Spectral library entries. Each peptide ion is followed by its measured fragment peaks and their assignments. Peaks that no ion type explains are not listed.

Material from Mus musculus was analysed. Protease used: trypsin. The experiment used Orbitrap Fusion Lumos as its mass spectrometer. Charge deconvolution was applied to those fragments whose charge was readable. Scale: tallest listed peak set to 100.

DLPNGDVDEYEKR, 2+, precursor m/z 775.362
> m/z = 1321.60 | relInt = 100 | ann = y11
> m/z = 1110.51 | relInt = 33 | ann = y9
> m/z = 652.79 | relInt = 27 | ann = y11-NH3^2
> m/z = 938.45 | relInt = 25 | ann = y7
> m/z = 1224.55 | relInt = 24 | ann = y10
> m/z = 839.39 | relInt = 23 | ann = y6
> m/z = 201.12 | relInt = 21 | ann = a2
> m/z = 724.36 | relInt = 16 | ann = y5
> m/z = 384.15 | relInt = 14 | ann = internal PNGD
> m/z = 212.10 | relInt = 11 | ann = internal PN
> m/z = 612.78 | relInt = 11 | ann = y10^2
> m/z = 175.12 | relInt = 11 | ann = y1
> m/z = 1053.49 | relInt = 8 | ann = y8
> m/z = 303.21 | relInt = 8 | ann = y2
> m/z = 652.30 | relInt = 8 | ann = y11-H2O^2
> m/z = 184.11 | relInt = 5 | ann = internal PN-CO
> m/z = 717.85 | relInt = 4 | ann = y12^2
> m/z = 604.27 | relInt = 3 | ann = y10-NH3^2
> m/z = 595.32 | relInt = 3 | ann = y4
> m/z = 598.25 | relInt = 3 | ann = internal PNGDVD
> m/z = 269.12 | relInt = 3 | ann = internal PNG
> m/z = 555.75 | relInt = 3 | ann = y9^2
Match probability: 99%